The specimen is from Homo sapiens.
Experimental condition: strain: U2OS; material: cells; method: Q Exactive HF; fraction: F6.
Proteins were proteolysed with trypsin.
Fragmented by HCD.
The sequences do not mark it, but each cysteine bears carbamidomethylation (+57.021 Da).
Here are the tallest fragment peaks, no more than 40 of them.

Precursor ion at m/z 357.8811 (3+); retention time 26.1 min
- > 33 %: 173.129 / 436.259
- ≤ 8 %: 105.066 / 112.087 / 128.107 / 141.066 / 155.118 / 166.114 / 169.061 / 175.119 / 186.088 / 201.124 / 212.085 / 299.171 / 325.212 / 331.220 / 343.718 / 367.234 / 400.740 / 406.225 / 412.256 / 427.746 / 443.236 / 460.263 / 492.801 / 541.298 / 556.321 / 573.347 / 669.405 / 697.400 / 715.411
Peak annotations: {"y7++": 436.259, "a2": 173.129, "y1": 175.119, "y6++": 400.740, "internal AN": 186.088, "b2": 201.124, "y2": 331.220, "y8++": 492.801, "y2++": 166.114, "y3-NH3": 443.236, "internal IAN": 299.171, "y4-NH3": 556.321, "y5-NH3": 669.405, "y7-NH3++": 427.746, "y5++": 343.718, "y4": 573.347, "imm R-NH3": 112.087, "y3": 460.263, "internal IANL": 412.256}
Rank 1: SIANLIERR
Match probability: 99%
Mods: none
Error: +1.7 ppm
Explained intensity: 91%
Cleavages seen: 8 of 8
Species: Homo sapiens